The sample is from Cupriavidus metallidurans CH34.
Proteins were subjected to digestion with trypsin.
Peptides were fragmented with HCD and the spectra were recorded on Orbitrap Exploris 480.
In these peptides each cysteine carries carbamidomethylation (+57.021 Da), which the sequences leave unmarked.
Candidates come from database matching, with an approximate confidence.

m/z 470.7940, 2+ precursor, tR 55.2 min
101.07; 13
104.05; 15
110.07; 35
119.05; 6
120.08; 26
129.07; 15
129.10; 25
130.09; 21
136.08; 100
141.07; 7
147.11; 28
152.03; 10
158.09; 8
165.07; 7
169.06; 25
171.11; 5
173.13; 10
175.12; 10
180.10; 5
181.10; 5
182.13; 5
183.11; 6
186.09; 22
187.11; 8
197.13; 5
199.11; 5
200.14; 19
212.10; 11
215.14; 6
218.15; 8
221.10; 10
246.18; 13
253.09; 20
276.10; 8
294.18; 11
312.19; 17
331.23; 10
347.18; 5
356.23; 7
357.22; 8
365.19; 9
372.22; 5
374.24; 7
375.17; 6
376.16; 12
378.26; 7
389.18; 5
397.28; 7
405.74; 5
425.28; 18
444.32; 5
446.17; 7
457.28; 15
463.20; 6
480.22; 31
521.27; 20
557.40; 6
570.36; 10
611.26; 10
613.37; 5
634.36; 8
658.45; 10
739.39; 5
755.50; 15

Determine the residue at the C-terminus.
Lysine [K].

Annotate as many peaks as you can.
147.11 -> y1; 218.15 -> y2; 331.23 -> y3; 444.32 -> y4; 557.40 -> y5; 658.45 -> y6; 755.50 -> y7; 378.26 -> y7++; 186.09 -> b2; 129.10 -> y1-H2O; 130.09 -> y1-NH3; 200.14 -> y2-H2O; 169.06 -> b2-NH3; 158.09 -> a2; 294.18 -> internal-PTL-H2O; 312.19 -> internal-PTL; 425.28 -> internal-PTLI; 101.07 -> Q immonium

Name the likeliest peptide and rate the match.
GQPTLILAK (high)

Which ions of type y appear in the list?
y1, y2, y3, y4, y5, y6 and y7.

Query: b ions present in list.
b2.